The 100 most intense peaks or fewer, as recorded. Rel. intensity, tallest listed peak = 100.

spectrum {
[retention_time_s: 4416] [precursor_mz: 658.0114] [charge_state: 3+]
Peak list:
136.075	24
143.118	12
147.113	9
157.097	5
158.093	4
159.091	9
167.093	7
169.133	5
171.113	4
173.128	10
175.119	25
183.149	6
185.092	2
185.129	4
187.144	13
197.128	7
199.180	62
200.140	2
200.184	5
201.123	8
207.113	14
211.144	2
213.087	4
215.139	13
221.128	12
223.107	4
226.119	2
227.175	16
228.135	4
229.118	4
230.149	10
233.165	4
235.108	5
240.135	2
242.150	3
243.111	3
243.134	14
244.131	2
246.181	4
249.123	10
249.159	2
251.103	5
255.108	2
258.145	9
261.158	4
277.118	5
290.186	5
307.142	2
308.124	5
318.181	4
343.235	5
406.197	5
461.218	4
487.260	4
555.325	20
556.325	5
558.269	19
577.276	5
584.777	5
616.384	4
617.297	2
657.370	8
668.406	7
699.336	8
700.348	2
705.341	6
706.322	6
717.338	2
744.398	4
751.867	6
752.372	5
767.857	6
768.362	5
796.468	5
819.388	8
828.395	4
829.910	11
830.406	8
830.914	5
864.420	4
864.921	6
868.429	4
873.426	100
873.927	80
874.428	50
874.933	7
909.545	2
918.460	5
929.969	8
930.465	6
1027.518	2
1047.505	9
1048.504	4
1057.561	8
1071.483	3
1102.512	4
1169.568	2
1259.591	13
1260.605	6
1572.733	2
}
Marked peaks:
175.119,y1
577.276,y4
706.322,y5
1047.505,y8
1259.591,y10
751.867,y12(2+)
829.910,y14(2+)
873.426,y15(2+)
929.969,y16(2+)
227.175,b2
158.093,y1-17
864.420,y15-18(2+)
864.921,y15-17(2+)
199.180,a2
226.119,int SGV-18
240.135,int ISG-18
244.131,int SGV
258.145,int ISG
200.184,a2 M+1
752.372,y12(2+) M+1
830.406,y14(2+) M+1
830.914,y14(2+) M+2
873.927,y15(2+) M+1
874.428,y15(2+) M+2
874.933,y15(2+) M+3
930.465,y16(2+) M+1
1048.504,y8 M+1
1260.605,y10 M+1
Match: LISGVSRPDEVLEC(cam)IER
Confidence: 0.99
Modifications: carbamidomethylation on C14
Calculated monoisotopic mass: 1971.0095 Da
Precursor error: +1.4 ppm
Share of listed intensity explained: 51%
Cleavages seen: 9 of 16
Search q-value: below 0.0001
Protein match: Queuine tRNA-ribosyltransferase accessory subunit 2 (QTRT2, Q9H974)
Residues: 250-266
Neutral mass: 1971.012 Da

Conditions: Sampled organism(s): Homo sapiens. Sample details: strain: UM-UC-3; material: cultured cells; genotype: HDAC5 overexpression (lentiviral); health: urothelial carcinoma; medium: DMEM GlutaMAX with 10% fetal calf serum. Enzyme: trypsin. MS2 spectra: HCD, acquired on Q Exactive.